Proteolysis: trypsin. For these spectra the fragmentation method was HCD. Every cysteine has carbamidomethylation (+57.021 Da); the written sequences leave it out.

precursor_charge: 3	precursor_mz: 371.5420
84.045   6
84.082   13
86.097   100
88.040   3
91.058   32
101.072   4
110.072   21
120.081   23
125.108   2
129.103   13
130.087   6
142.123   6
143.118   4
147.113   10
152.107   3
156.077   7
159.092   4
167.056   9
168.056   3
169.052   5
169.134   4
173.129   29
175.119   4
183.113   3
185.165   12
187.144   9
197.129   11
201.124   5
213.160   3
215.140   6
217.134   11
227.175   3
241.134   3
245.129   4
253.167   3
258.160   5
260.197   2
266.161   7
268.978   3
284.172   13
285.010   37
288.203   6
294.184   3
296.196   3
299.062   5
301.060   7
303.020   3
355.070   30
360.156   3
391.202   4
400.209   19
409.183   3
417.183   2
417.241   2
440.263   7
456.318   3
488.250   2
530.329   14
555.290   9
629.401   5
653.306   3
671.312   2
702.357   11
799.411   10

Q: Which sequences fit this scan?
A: LTVPFDGVHK
Confidence: very high, 99%

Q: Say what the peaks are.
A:
147.11	y1 +K
284.17	y2 +H
440.26	y4 +GV
555.29	y5 +D
702.36	y6 +F
799.41	y7 +P
400.21	y7 2+
215.14	b2 +LT
129.10	y1-H2O
130.09	y1-NH3
266.16	y2-H2O
391.20	y7-H2O 2+
197.13	b2-H2O
296.20	b3-H2O
187.14	a2
173.13	int. TV-CO
183.11	int. TV-H2O
201.12	int. TV
217.13	int. PF-CO
245.13	int. PF
360.16	int. PFD
409.18	int. DGVH
653.31	int. PFDGVH
84.08	K-NH3 immonium
86.10	L/I immonium
88.04	D immonium
110.07	H immonium
120.08	F immonium